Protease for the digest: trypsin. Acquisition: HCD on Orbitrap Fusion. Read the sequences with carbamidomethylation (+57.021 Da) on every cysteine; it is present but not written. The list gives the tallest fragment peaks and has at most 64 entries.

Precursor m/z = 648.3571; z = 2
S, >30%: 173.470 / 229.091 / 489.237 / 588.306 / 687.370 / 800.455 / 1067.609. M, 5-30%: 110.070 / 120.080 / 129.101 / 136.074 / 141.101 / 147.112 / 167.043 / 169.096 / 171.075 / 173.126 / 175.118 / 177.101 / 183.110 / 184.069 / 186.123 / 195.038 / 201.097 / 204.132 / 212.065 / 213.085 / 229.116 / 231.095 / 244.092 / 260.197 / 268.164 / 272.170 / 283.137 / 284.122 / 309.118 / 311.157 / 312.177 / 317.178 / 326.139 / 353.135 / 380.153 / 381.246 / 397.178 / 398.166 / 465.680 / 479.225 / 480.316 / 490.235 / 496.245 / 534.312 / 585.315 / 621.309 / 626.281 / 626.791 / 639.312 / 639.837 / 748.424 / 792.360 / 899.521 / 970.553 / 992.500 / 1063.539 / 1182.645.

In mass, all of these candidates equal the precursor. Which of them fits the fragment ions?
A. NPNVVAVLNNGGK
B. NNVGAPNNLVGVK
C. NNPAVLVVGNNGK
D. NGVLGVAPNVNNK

C, peptide NNPAVLVVGNNGK. b and y ions with a match: 4 for A, 4 for B, 13 for C and 2 for D.

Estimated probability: 99%
Fragment matches:
- 147.112: y1
- 204.132: y2
- 489.237: y5
- 588.306: y6
- 687.370: y7
- 800.455: y8
- 899.521: y9
- 970.553: y10
- 1067.609: y11
- 534.312: y11++
- 229.091: b2
- 326.139: b3
- 397.178: b4
- 496.245: b5
- 129.101: y1-H2O
- 186.123: y2-H2O
- 212.065: b2-NH3
- 309.118: b3-NH3
- 380.153: b4-NH3
- 479.225: b5-NH3
- 201.097: a2
- 639.837: precursor-NH3++
- 141.101: internal-PA-CO
- 169.096: internal-PA
- 268.164: internal-PAV
- 283.137: internal-NPA
- 381.246: internal-PAVL
- 480.316: internal-PAVLV